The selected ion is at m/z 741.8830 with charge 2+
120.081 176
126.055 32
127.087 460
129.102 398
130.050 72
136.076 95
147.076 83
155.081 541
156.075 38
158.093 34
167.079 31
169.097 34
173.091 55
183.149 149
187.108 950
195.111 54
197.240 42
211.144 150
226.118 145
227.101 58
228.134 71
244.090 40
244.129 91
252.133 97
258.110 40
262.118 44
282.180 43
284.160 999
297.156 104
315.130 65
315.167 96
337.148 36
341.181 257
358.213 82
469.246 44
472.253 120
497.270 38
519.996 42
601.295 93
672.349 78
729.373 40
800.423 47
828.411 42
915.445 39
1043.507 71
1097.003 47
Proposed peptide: DKAPLFNEAGVGPPA - confident
Chemical formula: C67H103N17O21; Theoretical neutral mass: 1481.7514 Da; Explained intensity: 80%; Protein match: Hydrophobic surface binding protein A (NFIA_004090, A1DK14); Position in protein: 109-123; Order taken from the database: D1-K2, P4-E8, P14-A15
Matched peaks:
120.081 176 imm(F)
126.055 32 ?
127.087 460 int GP-CO
129.102 398 ?
130.050 72 ?
136.076 95 ?
147.076 83 ?
155.081 541 int GP
156.075 38 ?
158.093 34 ?
167.079 31 ?
169.097 34 y2-H2O
173.091 55 ?
183.149 149 int PL-CO
187.108 950 y2
195.111 54 int PP
197.240 42 ?
211.144 150 int PL
226.118 145 b2-H2O
227.101 58 b2-NH3
228.134 71 int AGV
244.090 40 ?
244.129 91 b2
252.133 97 int GPP
258.110 40 int EAG
262.118 44 int FN
282.180 43 int APL
284.160 999 y3
297.156 104 b3-H2O
315.130 65 int NEA
315.167 96 b3
337.148 36 ?
341.181 257 y4
358.213 82 int PLF
469.246 44 ?
472.253 120 int PLFN
497.270 38 y6
519.996 42 ?
601.295 93 int PLFNE
672.349 78 ?
729.373 40 ?
800.423 47 ?
828.411 42 ?
915.445 39 b8
1043.507 71 b10
1097.003 47 ?

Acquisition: Sample conditions: material: conidial surface peptides (trypsin shaving); medium: potato dextrose agar. Protein cleavage by trypsin. Measurements were performed with Q Exactive HF as the instrument.